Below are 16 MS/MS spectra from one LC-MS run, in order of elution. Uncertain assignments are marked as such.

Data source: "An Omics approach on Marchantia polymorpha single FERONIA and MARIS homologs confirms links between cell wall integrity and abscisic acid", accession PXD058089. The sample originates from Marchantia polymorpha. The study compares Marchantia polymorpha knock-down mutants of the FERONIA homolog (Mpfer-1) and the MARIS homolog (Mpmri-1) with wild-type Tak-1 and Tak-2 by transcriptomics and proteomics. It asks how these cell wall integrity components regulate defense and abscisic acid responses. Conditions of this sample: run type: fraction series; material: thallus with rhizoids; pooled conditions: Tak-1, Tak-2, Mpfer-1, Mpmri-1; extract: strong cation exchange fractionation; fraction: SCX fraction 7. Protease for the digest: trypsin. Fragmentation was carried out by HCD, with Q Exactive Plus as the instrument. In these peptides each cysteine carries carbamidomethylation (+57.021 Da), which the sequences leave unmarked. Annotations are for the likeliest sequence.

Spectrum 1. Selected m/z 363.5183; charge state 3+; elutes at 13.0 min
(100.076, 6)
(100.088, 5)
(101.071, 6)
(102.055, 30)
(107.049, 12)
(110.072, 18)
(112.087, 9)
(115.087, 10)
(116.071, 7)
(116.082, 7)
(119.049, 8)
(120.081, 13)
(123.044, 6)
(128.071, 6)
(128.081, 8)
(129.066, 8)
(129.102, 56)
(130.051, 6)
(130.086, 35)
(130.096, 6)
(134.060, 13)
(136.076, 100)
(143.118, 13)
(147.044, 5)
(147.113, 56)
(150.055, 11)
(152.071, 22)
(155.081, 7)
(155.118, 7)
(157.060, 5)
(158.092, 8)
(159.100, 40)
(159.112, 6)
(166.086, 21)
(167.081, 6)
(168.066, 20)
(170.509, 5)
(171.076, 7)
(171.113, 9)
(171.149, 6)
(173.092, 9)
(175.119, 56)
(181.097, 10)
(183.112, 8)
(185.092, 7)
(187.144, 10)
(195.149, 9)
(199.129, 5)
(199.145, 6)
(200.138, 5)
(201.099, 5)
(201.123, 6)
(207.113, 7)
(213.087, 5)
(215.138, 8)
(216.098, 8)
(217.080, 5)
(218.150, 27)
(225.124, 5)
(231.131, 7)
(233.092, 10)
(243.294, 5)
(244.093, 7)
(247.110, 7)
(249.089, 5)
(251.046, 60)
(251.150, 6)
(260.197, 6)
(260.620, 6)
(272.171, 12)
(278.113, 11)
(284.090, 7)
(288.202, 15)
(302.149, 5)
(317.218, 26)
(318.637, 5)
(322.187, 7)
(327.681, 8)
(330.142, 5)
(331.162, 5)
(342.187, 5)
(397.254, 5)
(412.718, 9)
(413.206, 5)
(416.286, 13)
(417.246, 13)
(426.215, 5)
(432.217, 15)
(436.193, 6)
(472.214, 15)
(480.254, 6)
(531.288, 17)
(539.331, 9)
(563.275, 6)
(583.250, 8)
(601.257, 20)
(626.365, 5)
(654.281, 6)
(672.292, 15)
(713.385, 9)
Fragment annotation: 129.10 y1-H2O; 147.11 y1; 130.09 y1-NH3; 102.06 imm E; 110.07 imm H; 713.39 y7; 412.72 y8-H2O²⁺; 539.33 y5; 183.11 b2-CH4SO; 247.11 b2; 260.20 y2; 626.37 y6; 413.21 y8-NH3²⁺; 342.19 p-CH4SO³⁺; 199.13 y3²⁺; 397.25 y3
What it could be:
1) VM(ox)ESSAAHLK, moderate, 70%
Further peaks fit a co-eluting peptide: ERGEEAVVAK, 3+, precursor 363.20. Ions: 218.15 y2; 317.22 y3; 416.29 y4; 472.21 b4; 601.26 b5; 672.29 b6

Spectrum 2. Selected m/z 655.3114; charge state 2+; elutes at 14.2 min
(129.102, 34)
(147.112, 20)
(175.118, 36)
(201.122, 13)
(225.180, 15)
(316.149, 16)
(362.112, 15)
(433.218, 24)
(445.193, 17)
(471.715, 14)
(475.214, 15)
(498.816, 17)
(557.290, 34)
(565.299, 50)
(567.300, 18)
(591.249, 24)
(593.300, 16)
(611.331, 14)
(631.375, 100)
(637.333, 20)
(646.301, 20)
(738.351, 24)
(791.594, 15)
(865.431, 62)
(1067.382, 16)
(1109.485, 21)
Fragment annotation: 865.43 y8; 175.12 y1; 433.22 y8²⁺; 1109.49 y10; 646.30 p-H2O²⁺; 567.30 y5; 445.19 b4; 316.15 b3; 201.12 b2
What it could be:
1) VTDEPNSPASHR, moderate, 80%

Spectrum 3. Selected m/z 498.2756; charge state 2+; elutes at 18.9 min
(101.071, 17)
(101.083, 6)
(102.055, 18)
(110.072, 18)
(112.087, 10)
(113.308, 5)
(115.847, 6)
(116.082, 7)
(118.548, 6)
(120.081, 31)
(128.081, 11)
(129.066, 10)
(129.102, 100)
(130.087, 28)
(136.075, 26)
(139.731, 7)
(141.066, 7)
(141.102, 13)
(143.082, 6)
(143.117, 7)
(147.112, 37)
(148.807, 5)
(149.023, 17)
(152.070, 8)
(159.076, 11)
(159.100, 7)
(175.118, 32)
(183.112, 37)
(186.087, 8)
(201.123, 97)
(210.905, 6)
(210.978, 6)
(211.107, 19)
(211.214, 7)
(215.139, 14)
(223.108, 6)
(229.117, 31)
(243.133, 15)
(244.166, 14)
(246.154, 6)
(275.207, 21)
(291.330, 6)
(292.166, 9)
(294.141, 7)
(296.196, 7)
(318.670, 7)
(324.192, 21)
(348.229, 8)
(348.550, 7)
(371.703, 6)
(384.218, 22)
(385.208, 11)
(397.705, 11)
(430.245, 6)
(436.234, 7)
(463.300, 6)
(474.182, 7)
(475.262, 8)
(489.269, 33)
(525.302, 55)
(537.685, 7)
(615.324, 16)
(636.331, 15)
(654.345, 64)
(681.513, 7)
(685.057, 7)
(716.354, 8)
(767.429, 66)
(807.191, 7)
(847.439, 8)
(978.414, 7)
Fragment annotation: 129.10 y1-H2O; 201.12 a2; 767.43 y6; 654.35 y5; 525.30 y4; 147.11 y1; 489.27 p-H2O²⁺; 229.12 b2; 130.09 y1-NH3; 136.08 imm Y; 384.22 y6²⁺; 275.21 y2; 324.19 b3-H2O; 211.11 b2-H2O; 102.06 a1; 243.13 int IE; 636.33 y5-H2O; 215.14 int IE-CO; 292.17 int YK; 318.67 y5-H2O²⁺
What it could be:
1) EVIESYKK, high, 85%
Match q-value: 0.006 | Protein's organism: Marchantia polymorpha

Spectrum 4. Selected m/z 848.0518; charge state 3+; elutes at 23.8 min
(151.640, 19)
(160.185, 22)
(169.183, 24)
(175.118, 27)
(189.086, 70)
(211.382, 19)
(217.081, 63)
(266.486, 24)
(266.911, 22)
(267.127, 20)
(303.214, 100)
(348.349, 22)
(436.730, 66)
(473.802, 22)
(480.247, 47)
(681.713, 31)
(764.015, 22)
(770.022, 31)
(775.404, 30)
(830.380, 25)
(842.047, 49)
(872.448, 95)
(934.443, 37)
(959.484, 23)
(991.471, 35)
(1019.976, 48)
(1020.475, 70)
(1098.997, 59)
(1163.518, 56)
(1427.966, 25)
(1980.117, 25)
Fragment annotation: -
What it could be: unassigned

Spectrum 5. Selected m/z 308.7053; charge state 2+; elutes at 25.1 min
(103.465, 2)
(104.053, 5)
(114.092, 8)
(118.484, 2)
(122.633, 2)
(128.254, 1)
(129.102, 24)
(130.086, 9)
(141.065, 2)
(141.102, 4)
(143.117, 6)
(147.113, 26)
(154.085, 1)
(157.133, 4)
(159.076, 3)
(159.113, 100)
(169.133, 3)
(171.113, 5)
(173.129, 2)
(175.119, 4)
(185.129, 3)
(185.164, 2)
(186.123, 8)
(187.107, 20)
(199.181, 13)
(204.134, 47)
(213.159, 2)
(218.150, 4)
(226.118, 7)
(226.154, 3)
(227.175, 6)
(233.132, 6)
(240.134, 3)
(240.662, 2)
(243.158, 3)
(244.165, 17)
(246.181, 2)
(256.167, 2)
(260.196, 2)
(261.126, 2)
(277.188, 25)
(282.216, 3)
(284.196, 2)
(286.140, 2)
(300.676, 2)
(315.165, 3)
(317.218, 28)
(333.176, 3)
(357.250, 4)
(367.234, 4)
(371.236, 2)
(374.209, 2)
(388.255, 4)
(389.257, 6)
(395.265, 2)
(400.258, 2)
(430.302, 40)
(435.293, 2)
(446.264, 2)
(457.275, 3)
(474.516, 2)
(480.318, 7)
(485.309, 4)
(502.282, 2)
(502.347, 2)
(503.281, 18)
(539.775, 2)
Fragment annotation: -
What it could be: not identified

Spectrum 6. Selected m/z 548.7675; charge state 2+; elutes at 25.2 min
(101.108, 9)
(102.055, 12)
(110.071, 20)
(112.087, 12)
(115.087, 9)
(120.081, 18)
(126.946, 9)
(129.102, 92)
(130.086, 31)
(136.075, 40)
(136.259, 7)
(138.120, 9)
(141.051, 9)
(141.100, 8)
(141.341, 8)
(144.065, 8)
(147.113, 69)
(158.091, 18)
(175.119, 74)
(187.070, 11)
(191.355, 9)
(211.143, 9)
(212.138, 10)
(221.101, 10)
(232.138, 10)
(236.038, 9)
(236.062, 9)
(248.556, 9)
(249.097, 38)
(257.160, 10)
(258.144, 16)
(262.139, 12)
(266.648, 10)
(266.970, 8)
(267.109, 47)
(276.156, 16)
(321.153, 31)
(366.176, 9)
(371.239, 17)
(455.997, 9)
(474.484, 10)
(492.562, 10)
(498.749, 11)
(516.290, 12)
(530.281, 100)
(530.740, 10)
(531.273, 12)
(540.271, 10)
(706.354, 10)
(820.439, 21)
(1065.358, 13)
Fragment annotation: -
What it could be: unassigned

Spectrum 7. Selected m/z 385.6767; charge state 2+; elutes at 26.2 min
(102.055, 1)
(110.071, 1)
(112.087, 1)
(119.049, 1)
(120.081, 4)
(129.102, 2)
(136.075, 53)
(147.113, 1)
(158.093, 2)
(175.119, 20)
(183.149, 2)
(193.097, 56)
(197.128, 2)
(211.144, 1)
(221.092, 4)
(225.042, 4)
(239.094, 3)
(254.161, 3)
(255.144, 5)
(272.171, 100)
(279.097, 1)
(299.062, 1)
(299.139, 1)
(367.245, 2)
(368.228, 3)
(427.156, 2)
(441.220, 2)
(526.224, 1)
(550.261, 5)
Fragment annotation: -
What it could be: no confident match

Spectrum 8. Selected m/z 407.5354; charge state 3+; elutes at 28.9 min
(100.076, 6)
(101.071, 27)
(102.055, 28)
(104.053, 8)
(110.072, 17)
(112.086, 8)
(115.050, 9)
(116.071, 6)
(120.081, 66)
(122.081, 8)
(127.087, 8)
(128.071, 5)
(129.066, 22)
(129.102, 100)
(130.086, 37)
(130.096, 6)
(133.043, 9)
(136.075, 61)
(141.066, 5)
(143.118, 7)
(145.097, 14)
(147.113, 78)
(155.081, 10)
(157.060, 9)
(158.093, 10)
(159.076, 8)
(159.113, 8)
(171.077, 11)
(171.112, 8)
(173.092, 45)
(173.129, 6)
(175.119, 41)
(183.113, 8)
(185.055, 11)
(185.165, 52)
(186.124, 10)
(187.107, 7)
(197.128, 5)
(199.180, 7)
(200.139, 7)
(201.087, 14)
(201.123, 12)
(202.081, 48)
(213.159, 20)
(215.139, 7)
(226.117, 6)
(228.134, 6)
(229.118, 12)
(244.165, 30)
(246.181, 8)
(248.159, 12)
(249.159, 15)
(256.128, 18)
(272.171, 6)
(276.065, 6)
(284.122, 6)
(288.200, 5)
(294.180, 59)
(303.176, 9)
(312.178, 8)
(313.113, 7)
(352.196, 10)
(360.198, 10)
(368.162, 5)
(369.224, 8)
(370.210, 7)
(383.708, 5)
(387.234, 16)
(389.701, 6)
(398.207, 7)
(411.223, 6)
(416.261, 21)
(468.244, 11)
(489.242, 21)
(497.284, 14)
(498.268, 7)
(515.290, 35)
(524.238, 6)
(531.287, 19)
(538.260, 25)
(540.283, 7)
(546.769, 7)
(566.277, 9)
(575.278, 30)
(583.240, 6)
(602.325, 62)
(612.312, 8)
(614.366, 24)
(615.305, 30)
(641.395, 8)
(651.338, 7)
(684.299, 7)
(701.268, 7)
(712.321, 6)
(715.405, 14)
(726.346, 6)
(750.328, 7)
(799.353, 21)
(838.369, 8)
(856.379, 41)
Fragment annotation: 129.10 y1-H2O; 147.11 y1; 120.08 imm F; 294.18 y2; 130.09 y1-NH3; 575.28 y10²⁺; 102.06 imm E; 101.07 a2; 129.07 b2; 566.28 y10-H2O²⁺; 112.09 imm R-NH3; 750.33 y6; 546.77 y9²⁺
What it could be:
1) AGSVRPDEDFK, high, 90%
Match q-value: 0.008 | Protein's organism: Marchantia polymorpha

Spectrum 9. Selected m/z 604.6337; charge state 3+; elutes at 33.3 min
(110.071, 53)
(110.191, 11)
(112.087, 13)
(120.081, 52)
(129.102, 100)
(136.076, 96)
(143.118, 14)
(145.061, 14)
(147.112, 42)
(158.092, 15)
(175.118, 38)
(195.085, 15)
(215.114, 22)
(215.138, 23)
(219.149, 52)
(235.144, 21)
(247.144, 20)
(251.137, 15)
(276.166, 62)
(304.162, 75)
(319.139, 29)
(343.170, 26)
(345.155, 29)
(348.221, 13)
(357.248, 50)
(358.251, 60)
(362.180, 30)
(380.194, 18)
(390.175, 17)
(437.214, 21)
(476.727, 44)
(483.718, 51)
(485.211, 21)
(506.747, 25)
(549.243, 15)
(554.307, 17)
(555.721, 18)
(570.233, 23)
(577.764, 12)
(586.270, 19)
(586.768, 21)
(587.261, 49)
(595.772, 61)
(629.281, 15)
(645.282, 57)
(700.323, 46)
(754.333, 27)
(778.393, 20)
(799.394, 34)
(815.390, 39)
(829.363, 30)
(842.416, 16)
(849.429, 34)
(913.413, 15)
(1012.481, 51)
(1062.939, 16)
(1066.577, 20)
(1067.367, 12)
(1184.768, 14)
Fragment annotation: -
What it could be: none found

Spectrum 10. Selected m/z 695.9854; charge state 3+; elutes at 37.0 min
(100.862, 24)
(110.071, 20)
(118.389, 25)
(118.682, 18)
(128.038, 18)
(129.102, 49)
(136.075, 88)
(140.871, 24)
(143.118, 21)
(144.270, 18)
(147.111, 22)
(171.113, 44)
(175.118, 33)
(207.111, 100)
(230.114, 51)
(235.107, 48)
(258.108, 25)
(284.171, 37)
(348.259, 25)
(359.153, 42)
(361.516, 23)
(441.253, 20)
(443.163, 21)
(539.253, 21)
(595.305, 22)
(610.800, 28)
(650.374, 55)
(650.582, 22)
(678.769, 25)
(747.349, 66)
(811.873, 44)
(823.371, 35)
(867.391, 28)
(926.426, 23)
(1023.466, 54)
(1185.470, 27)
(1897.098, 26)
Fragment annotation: 207.11 a2; 136.08 imm Y; 747.35 y14²⁺; 230.11 int TQ; 129.10 y1-H2O; 235.11 b2; 811.87 y15²⁺; 359.15 int TQE; 284.17 y2; 823.37 y7; 867.39 y16-NH3²⁺; 258.11 int QE; 926.43 y17²⁺; 147.11 y1; 110.07 imm H
What it could be:
1) AYTQEVEGGQSLDSEAHHK, high, 90%
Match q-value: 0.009

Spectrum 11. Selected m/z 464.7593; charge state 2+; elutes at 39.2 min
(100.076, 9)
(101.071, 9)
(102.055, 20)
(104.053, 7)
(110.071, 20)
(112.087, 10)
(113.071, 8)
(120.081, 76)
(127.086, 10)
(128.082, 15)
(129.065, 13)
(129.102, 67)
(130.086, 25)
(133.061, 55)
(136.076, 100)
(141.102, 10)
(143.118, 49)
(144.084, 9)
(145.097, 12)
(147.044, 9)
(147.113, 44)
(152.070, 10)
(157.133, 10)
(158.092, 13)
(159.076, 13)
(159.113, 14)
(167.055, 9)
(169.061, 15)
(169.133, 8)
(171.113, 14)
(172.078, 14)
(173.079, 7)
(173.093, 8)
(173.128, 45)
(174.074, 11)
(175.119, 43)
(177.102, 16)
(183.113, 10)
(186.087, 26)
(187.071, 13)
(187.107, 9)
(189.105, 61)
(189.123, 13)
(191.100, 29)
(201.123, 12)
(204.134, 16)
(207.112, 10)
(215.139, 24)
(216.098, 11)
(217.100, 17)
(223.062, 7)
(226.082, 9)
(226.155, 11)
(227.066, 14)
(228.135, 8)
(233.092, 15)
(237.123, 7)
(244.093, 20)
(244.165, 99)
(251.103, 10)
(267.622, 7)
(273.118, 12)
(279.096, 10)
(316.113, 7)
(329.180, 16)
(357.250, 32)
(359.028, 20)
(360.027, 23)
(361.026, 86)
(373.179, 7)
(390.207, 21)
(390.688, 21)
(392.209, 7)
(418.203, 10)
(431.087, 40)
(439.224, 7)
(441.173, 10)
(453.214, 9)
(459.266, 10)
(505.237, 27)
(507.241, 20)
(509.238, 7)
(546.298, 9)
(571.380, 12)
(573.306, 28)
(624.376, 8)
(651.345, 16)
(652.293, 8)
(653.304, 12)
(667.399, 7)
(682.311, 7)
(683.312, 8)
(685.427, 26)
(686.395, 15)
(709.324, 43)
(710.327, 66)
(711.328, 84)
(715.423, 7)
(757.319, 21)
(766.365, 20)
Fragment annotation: 244.17 y2; 129.10 y1-H2O; 147.11 y1; 357.25 y3; 685.43 y6; 130.09 y1-NH3; 244.09 b2; 227.07 b2-NH3; 571.38 y5; 226.16 y2-H2O; 216.10 a2; 441.17 b4-H2O; 101.07 imm Q; 226.08 b2-H2O
What it could be:
1) DQNTILPK, high, 85%
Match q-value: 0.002 | Protein's organism: Marchantia polymorpha

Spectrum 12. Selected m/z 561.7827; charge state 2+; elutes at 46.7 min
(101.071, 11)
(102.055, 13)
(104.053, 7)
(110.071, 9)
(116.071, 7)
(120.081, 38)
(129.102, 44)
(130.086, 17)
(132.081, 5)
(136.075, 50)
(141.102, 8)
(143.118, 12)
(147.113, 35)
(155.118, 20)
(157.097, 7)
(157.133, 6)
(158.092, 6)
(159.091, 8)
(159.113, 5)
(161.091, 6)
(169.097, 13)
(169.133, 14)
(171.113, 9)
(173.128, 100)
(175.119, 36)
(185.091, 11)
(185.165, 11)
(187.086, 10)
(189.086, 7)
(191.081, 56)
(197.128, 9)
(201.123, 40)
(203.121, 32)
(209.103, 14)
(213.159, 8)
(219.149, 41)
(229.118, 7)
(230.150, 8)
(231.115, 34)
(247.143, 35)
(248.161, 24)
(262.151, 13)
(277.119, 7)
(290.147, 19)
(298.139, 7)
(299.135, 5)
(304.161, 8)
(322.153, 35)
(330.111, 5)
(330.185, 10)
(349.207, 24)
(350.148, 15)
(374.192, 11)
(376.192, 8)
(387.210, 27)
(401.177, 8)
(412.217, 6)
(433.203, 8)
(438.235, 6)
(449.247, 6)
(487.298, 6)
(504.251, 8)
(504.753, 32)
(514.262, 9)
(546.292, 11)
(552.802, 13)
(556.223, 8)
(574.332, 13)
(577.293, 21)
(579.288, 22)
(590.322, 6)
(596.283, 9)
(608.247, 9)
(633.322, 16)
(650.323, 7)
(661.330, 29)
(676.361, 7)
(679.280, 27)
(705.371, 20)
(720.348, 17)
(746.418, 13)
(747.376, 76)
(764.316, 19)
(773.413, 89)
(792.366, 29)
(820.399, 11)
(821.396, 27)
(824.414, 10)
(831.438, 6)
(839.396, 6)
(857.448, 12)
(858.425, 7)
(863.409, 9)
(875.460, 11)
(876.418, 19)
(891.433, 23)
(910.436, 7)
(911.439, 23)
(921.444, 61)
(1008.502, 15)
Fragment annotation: 747.38 y7; 136.08 imm Y; 219.15 a2; 120.08 imm F; 175.12 y1; 247.14 b2; 579.29 y5; 290.15 y5²⁺; 876.42 y8; 102.06 imm E; 374.19 y7²⁺; 298.14 int EPA; 650.32 y6; 158.09 y1-NH3
What it could be:
1) VFEPAPSGYR, moderate, 80%
Further peaks fit a co-eluting peptide: VMVIACADSR, 2+, precursor 561.27. Ions: 231.12 b2; 262.15 y2; 330.19 b3; 608.25 y5; 679.28 y6; 792.37 y7; 891.43 y8

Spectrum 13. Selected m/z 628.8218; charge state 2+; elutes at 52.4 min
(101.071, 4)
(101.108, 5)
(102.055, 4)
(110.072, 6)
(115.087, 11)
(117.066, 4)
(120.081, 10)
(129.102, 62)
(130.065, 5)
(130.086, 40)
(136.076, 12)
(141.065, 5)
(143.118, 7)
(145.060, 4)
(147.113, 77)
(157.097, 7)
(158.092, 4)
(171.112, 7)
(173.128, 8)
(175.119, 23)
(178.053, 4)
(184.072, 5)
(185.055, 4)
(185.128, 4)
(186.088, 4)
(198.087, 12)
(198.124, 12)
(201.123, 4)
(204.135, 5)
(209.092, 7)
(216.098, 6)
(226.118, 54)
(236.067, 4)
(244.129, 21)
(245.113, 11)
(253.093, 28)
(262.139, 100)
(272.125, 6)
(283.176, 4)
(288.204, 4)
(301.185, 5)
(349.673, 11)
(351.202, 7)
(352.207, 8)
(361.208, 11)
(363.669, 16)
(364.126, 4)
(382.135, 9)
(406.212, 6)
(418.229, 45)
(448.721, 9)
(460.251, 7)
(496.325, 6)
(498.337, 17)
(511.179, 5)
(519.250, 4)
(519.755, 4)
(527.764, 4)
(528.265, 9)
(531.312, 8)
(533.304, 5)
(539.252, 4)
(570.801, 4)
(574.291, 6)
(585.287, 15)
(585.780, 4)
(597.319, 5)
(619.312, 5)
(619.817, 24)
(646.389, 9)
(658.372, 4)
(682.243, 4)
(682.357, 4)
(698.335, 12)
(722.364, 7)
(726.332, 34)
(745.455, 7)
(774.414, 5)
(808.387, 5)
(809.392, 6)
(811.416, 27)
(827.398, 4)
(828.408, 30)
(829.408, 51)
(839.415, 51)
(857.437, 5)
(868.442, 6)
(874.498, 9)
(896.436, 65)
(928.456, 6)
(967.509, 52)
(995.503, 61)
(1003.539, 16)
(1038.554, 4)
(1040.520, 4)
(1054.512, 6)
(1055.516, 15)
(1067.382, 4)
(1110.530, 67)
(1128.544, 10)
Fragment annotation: -
What it could be: no peptide assigned

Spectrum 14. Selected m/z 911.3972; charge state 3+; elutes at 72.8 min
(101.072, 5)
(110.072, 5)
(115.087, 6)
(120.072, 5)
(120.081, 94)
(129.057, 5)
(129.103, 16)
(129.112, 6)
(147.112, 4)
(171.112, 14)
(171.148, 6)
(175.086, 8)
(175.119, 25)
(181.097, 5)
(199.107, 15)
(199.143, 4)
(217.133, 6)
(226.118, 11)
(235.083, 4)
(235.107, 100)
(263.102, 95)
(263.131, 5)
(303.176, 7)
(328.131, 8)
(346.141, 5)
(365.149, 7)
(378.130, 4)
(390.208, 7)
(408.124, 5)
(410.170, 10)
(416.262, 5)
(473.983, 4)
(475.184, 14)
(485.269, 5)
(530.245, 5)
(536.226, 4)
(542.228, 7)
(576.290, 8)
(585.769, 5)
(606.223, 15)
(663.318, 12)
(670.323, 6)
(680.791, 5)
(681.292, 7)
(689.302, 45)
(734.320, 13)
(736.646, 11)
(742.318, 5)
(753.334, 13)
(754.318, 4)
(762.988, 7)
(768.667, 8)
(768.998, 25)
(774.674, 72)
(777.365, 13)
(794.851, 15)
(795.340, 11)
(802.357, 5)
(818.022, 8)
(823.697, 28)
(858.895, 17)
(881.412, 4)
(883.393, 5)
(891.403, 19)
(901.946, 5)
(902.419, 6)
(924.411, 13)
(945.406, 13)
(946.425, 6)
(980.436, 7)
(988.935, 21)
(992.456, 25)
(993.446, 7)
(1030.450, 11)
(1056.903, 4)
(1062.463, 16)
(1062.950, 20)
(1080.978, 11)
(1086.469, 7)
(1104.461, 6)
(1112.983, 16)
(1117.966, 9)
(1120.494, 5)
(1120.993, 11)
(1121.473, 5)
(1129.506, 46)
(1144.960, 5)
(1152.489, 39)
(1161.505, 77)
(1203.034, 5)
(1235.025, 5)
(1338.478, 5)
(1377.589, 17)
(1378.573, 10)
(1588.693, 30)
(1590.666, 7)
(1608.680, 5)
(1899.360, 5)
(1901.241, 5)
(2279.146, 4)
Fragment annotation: -
What it could be: no confident match

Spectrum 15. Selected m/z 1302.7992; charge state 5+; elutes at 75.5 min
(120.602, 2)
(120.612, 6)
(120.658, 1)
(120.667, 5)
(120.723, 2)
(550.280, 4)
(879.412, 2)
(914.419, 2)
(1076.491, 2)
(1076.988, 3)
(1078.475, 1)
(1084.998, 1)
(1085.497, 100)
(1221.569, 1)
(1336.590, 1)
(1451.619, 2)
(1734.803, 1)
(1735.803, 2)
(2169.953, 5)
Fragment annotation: -
What it could be: no reliable match

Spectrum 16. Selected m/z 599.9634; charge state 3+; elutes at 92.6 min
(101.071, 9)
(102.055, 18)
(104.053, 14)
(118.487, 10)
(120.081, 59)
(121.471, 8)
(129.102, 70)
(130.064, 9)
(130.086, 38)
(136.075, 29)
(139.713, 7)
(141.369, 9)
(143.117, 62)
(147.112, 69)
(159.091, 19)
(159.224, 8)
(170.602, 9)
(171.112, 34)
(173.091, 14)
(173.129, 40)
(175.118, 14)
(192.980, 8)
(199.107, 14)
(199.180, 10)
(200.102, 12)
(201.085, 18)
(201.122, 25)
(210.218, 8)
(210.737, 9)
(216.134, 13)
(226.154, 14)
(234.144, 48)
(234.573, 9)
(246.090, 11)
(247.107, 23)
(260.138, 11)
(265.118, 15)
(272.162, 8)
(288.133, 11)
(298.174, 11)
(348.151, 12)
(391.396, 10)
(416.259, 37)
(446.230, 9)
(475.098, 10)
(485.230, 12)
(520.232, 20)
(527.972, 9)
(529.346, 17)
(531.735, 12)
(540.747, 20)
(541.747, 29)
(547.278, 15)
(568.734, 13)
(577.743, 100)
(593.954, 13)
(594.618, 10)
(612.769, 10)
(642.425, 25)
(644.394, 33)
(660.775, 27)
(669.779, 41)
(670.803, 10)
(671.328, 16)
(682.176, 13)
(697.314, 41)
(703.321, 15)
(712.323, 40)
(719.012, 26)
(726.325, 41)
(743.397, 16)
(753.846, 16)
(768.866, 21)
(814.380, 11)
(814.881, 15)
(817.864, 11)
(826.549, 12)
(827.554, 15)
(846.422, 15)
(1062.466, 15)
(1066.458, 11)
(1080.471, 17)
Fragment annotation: -
What it could be: none found